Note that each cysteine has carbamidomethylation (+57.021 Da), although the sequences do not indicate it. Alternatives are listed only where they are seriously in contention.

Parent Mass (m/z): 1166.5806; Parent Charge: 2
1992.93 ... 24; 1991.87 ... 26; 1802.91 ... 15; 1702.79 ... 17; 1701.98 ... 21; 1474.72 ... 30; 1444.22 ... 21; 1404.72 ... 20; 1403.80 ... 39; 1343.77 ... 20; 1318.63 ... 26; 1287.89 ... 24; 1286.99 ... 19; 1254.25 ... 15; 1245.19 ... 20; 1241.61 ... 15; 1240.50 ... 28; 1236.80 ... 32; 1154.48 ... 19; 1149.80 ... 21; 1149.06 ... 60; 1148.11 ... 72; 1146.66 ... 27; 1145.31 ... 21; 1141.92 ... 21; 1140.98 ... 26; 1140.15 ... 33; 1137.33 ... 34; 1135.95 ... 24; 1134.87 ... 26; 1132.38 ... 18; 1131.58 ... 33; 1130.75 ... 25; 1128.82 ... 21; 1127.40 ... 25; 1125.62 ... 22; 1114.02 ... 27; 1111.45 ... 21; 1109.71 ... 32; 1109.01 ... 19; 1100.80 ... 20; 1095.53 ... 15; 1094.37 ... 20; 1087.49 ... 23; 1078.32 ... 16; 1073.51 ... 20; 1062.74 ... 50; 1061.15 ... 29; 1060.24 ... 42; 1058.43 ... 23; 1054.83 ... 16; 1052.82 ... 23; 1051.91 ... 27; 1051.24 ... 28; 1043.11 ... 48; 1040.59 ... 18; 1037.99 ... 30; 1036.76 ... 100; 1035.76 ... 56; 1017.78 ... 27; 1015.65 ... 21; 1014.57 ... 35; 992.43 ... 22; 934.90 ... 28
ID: NVGAGMTGGLAYLLDEDNSLPPK [90%]
PTMs: none
Precursor mass error: +2.1 ppm
Matched intensity: 23%
Cleavages seen: 10 of 22
Protein: glutamate synthase (ferredoxin) (KP509_38G027700, A0A8T2Q2J3)
Protein's organism: Ceratopteris richardii
Stretches of unproven order: G3-M6, G8-L10, D15-L20, P21-K23
Identified fragments:
- y9, 1014.57
- y10 +L, 1127.40
- y11 +L, 1240.50
- y12 +Y, 1403.80
- y13 +A, 1474.72
- y16 +GGL, 1701.98
- y17 +T, 1802.91
- y21^2+, 1060.24
- y22^2+ +V, 1109.71
- b14, 1318.63
- b20, 1991.87
- y9 iso1, 1015.65
- y11 iso1, 1241.61
- y12 iso1, 1404.72
- y16 iso1, 1702.79
- b20 iso1, 1992.93

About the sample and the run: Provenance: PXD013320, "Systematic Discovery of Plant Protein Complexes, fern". Organism: Ceratopteris richardii. Conditions of this sample: run type: fraction series; material: frond extract; extract: native extract, size exclusion chromatography. The protein sample was treated with trypsin for digestion. The data come from Orbitrap Fusion. Fragment tolerance: 0.5 m/z.